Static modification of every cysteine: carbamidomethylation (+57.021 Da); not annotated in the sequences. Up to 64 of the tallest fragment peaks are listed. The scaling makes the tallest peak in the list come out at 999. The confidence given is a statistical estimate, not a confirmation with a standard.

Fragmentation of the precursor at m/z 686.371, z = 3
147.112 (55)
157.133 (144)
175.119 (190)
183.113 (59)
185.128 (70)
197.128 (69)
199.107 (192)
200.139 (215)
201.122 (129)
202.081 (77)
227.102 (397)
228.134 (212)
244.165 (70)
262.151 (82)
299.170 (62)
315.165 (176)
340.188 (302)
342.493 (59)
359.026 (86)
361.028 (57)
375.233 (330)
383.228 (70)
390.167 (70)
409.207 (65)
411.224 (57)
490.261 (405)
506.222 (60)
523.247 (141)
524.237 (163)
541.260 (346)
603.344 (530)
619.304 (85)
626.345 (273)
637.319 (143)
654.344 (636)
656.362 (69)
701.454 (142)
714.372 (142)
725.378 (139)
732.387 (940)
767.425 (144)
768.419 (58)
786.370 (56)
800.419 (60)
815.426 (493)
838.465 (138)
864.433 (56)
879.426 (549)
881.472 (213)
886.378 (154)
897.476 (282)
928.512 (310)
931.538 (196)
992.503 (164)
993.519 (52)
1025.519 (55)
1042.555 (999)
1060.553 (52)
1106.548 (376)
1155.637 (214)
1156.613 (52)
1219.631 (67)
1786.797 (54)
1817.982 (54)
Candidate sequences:
#1 IAPEISNLINLM[+15.9949]ELDISR | 99%
Modified residues: oxidation on M12
Calculated mass: 2056.0874 Da
Share of listed intensity explained: 64%
Cleavages seen: 13 of 17
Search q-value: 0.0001
Protein: SCRIB (MEDL_7236, A0A8S3QBG6)
Taxon: Mytilus edulis
Neutral mass: 2056.091 Da
Peak annotations: 157.133: a2 | 175.119: y1 | 185.128: b2 | 262.151: y2 | 315.165: internal-ISN | 340.188: internal-PEI | 375.233: y3 | 383.228: a4 | 390.167: internal-LM[+15.9949]E | 411.224: b4 | 490.261: y4 | 541.260: internal-PEISN | 603.344: y5 | 654.344: internal-PEISNL | 714.372: y6-18 | 725.378: b7 | 732.387: y6 | 815.426: y14-17(2+) | 838.465: b8 | 879.426: y7 | 928.512: y8-64 | 992.503: y8 | 1042.555: y9-64 | 1106.548: y9 | 1155.637: y10-64 | 1219.631: y10

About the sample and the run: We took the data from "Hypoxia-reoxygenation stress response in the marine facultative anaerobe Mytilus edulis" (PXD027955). The analysed material came from Mytilus edulis. Sample details: material: digestive gland mitochondria; extract: phosphoprotein enrichment; treatment: hypoxia-reoxygenation (10 min anoxia, 15 min reoxygenation). Proteins were subjected to digestion with trypsin. Note that the instrument was Q Exactive.